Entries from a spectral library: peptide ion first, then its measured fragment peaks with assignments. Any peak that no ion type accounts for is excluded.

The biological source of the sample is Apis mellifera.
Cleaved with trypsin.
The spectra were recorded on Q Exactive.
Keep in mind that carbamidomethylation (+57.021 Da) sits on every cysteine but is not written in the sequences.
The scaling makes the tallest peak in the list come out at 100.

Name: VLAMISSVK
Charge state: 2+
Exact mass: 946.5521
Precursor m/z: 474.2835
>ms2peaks
(735.41 100)[y7] (185.16 84)[a2]
(213.16 33)[b2] (420.24 33)[y4]
(129.10 29)[y1-18] (664.37 20)[y6]
(533.33 20)[y5] (147.11 17)[y1]
(333.21 14)[y3] (848.49 14)[y8]
(203.09 11)[internal AM] (130.09 11)[y1-17]
(201.12 10)[internal IS] (316.17 9)[internal LAM]
(173.13 8)[internal IS-28] (284.20 8)[b3]
(157.13 7)[internal LA-28] (246.18 7)[y2]
(187.11 6)[internal SV] (175.09 6)[internal AM-28]
(185.13 3)[internal LA]
Estimated probability: 99%

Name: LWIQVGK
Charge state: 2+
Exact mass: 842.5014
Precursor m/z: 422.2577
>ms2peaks
(129.10 100)[y1-18] (544.35 98)[y5]
(303.20 89)[y3] (272.17 84)[a2]
(242.15 64)[internal IQ] (204.13 53)[y2]
(159.09 42)[imm(W)] (300.17 39)[b2]
(147.11 38)[y1] (414.23 37)[y4-17]
(730.42 34)[y6] (413.25 31)[b3]
(431.26 27)[y4] (130.09 27)[y1-17]
(428.23 26)[internal WIQ] (186.12 15)[y2-18]
(341.22 7)[internal IQV]
Estimated probability: 99%